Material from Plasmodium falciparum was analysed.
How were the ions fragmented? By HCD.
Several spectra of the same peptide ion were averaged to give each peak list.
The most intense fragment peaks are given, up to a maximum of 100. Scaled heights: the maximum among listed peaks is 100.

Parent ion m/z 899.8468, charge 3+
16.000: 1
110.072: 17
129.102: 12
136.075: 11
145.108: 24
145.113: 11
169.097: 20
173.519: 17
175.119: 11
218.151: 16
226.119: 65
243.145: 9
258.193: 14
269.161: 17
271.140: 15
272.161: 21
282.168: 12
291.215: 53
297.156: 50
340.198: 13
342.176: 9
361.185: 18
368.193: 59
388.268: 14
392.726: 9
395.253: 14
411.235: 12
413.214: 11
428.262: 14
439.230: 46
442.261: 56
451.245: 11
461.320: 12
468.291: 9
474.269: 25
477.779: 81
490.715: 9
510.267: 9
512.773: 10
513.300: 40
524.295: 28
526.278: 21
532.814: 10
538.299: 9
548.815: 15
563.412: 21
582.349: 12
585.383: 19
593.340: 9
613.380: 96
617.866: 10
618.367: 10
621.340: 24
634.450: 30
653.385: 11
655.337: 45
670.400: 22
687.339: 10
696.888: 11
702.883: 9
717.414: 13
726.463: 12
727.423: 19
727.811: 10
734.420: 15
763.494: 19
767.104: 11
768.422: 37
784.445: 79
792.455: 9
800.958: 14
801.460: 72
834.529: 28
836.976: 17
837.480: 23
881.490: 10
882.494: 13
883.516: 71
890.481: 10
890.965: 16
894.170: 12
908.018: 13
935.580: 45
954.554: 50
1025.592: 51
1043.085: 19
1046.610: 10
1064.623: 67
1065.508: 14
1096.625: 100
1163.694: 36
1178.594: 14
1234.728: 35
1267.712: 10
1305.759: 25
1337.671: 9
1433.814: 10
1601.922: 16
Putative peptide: [iTRAQ4plex]-LQNIGGGVAAAPAGAAAVETAEAK[iTRAQ4plex]K[iTRAQ4plex] (confidence 0.99)
Modifications: an iTRAQ 4-plex tag on the N-terminus, an iTRAQ 4-plex tag on K24 and an iTRAQ 4-plex tag on K25 | Calculated mass: 2696.5186 Da | Protein match: Large ribosomal subunit protein P2 (MAL3P3.19, O00806) | Residues: 64-88 | Taxon: Plasmodium falciparum | Stretches of unproven order: Q2-I4, P12-A13, G14-A15
What each peak is:
| m/z | ion |
|---|---|
| 1096.625 | b(11) |
| 613.380 | b(4) |
| 784.445 | b(7) |
| 801.460 | y(14)^2+ |
| 883.516 | b(8) |
| 1064.623 | y(7) |
| 226.119 | int. PAG |
| 368.193 | int. PAGAA |
| 291.215 | y(1) |
| 1025.592 | b(10) |
| 954.554 | b(9) |
| 297.156 | int. APAG |
| 439.230 | int. PAGAAA |
| 935.580 | y(6) |
| 1163.694 | y(8) |
| 1234.728 | y(9) |
| 634.450 | y(3) |
| 524.295 | y(7)-17^2+ |
| 834.529 | y(5) |
| 1305.759 | y(10) |
| 145.108 | cleaved tag |
| 837.480 | y(15)^2+ iso1 |
| 670.400 | b(5) |
| 563.412 | y(2) |
| 169.097 | int. AP |
| 1043.085 | y(21)^2+ |
| 763.494 | y(4) |
| 585.383 | a(4) |
| 727.423 | b(6) |
| 836.976 | y(15)^2+ |
| 1601.922 | y(14) |
| 271.140 | int. GGGV |
| 258.193 | b(1) |
| 717.414 | y(12)^2+ |
| 908.018 | y(17)^2+ |
| 582.349 | y(8)^2+ |
| 894.170 | prec-17^3+ |
| 653.385 | y(10)^2+ |
| 413.214 | int. QNIG |
| 1046.610 | y(7)-18 |
| 618.367 | y(9)^2+ iso1 |
| 532.814 | y(7)^2+ |
| 617.866 | y(9)^2+ |
| 1433.814 | y(12) |
| 342.176 | int. NIGG |
| 792.455 | y(14)-18^2+ |
| 468.291 | y(6)^2+ |